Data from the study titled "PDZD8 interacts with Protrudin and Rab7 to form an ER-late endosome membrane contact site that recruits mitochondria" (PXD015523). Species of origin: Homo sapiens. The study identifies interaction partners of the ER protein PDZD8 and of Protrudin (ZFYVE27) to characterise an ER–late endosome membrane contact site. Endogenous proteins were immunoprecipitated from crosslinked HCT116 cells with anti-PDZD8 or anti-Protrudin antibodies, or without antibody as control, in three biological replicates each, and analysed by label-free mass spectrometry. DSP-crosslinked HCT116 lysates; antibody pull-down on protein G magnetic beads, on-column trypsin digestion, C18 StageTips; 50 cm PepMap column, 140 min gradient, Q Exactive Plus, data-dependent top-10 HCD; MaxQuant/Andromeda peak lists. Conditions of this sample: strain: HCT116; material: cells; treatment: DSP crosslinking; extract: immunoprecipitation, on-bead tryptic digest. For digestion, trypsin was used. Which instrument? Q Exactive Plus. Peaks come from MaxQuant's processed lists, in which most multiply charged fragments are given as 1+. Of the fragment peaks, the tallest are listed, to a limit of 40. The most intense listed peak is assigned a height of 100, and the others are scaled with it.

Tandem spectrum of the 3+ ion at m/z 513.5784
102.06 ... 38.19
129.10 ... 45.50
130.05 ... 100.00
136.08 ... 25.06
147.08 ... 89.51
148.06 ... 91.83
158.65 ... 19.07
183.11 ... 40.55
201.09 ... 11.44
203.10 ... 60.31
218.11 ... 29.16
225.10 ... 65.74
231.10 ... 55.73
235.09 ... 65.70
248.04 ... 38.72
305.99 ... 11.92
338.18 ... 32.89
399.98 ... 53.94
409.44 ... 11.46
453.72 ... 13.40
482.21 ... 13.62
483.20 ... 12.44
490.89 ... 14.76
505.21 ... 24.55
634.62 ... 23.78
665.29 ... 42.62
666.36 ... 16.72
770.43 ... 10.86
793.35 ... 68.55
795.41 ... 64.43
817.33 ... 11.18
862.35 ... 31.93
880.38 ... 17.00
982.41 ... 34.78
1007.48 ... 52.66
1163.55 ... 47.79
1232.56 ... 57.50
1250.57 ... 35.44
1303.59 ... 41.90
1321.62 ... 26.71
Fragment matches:
147.08	y(1)
218.11	y(2)
225.10	b(2)
338.18	b(3)
1163.55	b(11)
1250.57	b(12)
1321.62	b(13)
130.05	y(1)-17
201.09	y(2)-17
1232.56	b(12)-18
1303.59	b(13)-18
Peptide candidates:
#1 SHISTDAHSLNSAAQ, 0.90
Matched intensity: 35%; Cleavages seen: 6 of 14; Protein match: Adenine DNA glycosylase (MUTYH, Q9UIF7); Species: Homo sapiens; Precursor neutral mass: 1537.713 Da